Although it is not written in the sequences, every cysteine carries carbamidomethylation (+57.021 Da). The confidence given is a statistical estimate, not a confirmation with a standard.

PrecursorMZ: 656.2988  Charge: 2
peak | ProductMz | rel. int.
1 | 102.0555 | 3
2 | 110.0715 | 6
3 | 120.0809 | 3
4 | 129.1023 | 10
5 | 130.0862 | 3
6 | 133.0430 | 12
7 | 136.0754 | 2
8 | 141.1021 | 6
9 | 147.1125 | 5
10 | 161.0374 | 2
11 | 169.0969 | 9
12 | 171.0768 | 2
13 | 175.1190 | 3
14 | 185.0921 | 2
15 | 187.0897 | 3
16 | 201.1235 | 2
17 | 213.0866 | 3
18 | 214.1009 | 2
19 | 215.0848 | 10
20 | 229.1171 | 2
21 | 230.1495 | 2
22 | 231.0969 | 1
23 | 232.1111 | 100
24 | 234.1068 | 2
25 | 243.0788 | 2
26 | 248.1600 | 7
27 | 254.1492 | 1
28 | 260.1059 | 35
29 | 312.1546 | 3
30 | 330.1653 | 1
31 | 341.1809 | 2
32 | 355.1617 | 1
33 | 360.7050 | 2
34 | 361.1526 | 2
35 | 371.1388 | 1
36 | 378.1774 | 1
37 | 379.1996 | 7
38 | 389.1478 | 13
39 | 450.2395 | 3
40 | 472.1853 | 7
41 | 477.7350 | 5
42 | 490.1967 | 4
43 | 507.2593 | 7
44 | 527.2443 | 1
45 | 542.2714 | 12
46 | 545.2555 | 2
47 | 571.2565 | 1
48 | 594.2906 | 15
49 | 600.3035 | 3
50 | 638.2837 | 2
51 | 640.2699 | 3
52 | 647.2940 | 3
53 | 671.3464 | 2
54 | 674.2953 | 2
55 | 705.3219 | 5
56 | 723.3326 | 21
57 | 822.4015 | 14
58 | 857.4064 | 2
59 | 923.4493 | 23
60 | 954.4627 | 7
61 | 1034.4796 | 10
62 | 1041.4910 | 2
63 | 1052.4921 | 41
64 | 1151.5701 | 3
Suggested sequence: CVETVESGAMTK
Confidence in the match: almost certain, 99%
Could also be: n/a
Modified residues: only the fixed ones
Chemical formula: C52H90N14O21S2
Explained intensity: 78%
Protein: Isocitrate dehydrogenase [NADP], mitochondrial (IDH2, P48735)
Fragment assignments: 102.0555 = imm. E, 129.1023 = y1-H2O, 130.0862 = y1-NH3, 133.0430 = a1, 147.1125 = y1, 201.1235 = int. TV, 213.0866 = int. ET-H2O, 229.1171 = int. VE, 230.1495 = y2-H2O, 231.0969 = int. ET, 232.1111 = a2, 248.1600 = y2, 260.1059 = b2, 312.1546 = int. VET-H2O, 330.1653 = int. VET, 361.1526 = a3, 371.1388 = b3-H2O, 379.1996 = y3, 389.1478 = b3, 450.2395 = y4, 472.1853 = b4-H2O, 490.1967 = b4, 507.2593 = y5, 571.2565 = b5-H2O, 594.2906 = y6, 647.2940 = prec-H2O(2+), 705.3219 = y7-H2O, 723.3326 = y7, 822.4015 = y8, 923.4493 = y9, 1034.4796 = y10-H2O, 1052.4921 = y10, 1151.5701 = y11

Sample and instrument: The sample was taken from Homo sapiens. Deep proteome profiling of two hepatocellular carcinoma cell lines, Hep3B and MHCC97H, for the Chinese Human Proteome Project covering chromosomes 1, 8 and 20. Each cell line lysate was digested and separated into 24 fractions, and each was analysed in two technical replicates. The sample: run type: fraction series; strain: Hep3B; material: cells; health: hepatocellular carcinoma; method: Q Exactive, data-dependent LC-MS/MS; fraction: fraction 18. MS2 fragmentation method: HCD.